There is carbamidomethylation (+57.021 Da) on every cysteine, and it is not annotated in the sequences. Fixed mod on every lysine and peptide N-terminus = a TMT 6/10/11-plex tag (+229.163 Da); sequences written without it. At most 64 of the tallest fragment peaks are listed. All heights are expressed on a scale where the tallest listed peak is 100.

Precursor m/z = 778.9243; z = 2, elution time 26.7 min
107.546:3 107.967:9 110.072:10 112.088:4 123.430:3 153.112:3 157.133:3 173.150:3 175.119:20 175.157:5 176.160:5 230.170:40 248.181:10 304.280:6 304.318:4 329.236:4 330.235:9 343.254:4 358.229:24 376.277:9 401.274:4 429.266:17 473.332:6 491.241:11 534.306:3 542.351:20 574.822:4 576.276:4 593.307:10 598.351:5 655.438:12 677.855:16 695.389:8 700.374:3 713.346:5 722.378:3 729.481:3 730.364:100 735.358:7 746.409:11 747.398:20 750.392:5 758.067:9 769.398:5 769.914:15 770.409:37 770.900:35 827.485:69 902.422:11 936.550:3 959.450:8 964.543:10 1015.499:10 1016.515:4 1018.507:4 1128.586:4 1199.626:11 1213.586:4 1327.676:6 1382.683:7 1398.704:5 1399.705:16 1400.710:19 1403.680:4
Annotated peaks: 175.12 y1 +R; 593.31 y5; 730.36 y6 +H; 902.42 y8 +GD; 1015.50 y9 +L; 1128.59 y10 +I; 1199.63 y11 +A; 358.23 b1 +Q; 429.27 b2 +A; 542.35 b3 +I; 655.44 b4 +L; 827.49 b6 +GD; 964.54 b7 +H; 574.82 b9(2+) +PS; 576.28 y5-17; 713.35 y6-17; 330.24 a1; 401.27 a2; 936.55 a7; 769.91 precursor-18(2+); 770.41 precursor-17(2+); 110.07 H immonium; 112.09 R-17 immonium; 230.17 cleaved tag
Peptide: QAILGDHPSSFR [99%]
Modified residues: only the fixed ones
Formula: C66[13C]4H110N19[15N]O20
Calculated monoisotopic mass: 1555.8310 Da
Error: +2.0 ppm
Share of listed intensity explained: 60%
Backbone bonds with an ion: 8 of 11

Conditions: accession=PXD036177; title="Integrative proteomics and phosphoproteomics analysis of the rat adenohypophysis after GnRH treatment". Species: Rattus norvegicus. Recorded for this sample: material: adenohypophysis; multiplexed conditions: negative control and GnRH (gonadorelin) treated. Peptides were generated by digestion with trypsin. The mass spectrometer used was Q Exactive HF, with HCD as the fragmentation method.